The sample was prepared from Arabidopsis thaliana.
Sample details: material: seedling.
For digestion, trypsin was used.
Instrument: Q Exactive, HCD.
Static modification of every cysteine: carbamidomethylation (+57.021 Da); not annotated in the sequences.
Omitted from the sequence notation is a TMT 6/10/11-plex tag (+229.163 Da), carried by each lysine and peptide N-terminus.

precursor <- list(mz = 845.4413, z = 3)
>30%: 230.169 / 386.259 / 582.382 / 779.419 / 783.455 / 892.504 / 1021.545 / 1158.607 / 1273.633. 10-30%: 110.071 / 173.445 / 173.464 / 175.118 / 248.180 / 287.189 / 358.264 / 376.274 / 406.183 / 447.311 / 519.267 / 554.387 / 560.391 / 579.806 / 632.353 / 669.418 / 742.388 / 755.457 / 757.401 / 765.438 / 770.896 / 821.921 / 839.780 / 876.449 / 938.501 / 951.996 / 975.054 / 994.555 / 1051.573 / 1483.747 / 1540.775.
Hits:
- GVPVSNPNGPLDHELFLLCAR - probable, 90%
Mods: only the fixed ones
Molecular formula: C110[13C]4H181N30[15N]O32S
Theoretical neutral mass: 2533.3314 Da
Mass error: -11.6 ppm
Backbone bonds with an ion: 16 of 20
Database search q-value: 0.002
Stretches of unproven order: P3-V4, P7-N8, P10-L11, C19-A20
Fragment ions: 110.071 -> imm H, 175.118 -> y(1), 230.169 -> cleaved tag, 287.189 -> b(1), 358.264 -> a(2), 386.259 -> b(2), 406.183 -> y(3), 519.267 -> y(4), 554.387 -> a(4), 579.806 -> y(9)^2+, 582.382 -> b(4), 632.353 -> y(5), 669.418 -> b(5), 742.388 -> y(12)^2+, 755.457 -> a(6), 757.401 -> b(13)^2+, 765.438 -> b(6)-H2O, 770.896 -> y(13)^2+, 779.419 -> y(6), 783.455 -> b(6), 821.921 -> b(14)^2+, 839.780 -> parent-NH3^3+, 876.449 -> y(15)^2+, 892.504 -> y(7), 951.996 -> b(16)^2+, 994.555 -> b(8), 1021.545 -> y(8), 1051.573 -> b(9), 1158.607 -> y(9), 1273.633 -> y(10), 1483.747 -> y(12), 1540.775 -> y(13)